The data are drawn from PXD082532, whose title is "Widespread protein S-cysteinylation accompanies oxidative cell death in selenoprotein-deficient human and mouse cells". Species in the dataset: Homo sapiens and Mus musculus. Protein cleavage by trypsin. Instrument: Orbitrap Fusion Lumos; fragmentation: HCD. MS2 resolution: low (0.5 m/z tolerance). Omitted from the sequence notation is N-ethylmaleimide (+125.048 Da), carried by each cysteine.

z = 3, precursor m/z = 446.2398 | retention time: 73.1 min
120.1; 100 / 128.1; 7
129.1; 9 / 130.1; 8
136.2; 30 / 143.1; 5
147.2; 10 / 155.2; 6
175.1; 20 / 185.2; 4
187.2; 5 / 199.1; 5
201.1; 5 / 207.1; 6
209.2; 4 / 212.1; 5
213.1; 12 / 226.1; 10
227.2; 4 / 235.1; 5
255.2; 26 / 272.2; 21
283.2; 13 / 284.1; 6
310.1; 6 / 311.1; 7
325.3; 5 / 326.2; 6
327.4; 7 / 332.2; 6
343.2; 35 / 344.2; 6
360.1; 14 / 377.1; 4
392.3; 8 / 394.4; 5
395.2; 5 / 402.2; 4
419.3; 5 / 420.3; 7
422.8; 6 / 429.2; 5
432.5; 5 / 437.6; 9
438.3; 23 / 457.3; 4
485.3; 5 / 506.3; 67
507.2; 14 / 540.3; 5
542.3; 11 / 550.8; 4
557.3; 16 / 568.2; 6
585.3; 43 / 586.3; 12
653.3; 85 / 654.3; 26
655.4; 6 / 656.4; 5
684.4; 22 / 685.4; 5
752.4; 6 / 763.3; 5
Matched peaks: imm F at 120.1 | y5 at 653.3 | y4 at 506.3 | b5 at 585.3 | y3 at 343.2 | imm Y at 136.2 | y2-NH3 at 255.2 | y5 13C at 654.3 | b4 at 438.3 | b6 at 684.4 | y2 at 272.2 | y1 at 175.1 | y4 13C at 507.2 | b5 13C at 586.3 | b2 at 226.1 | b4-H2O at 420.3 | y3-NH3 at 326.2 | y6 at 752.4 | b1 at 155.2 | y3-H2O at 325.3 | b6 13C at 685.4 | b2-NH3 at 209.2
Potential peptides: {"[+26.0157]-KAPDFVFYAPR": "85%"}
PTMs: an acetaldehyde adduct on the N-terminus
Precursor mass error: +0.0 ppm
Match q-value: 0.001
Residues whose order the peaks leave open: P3-D4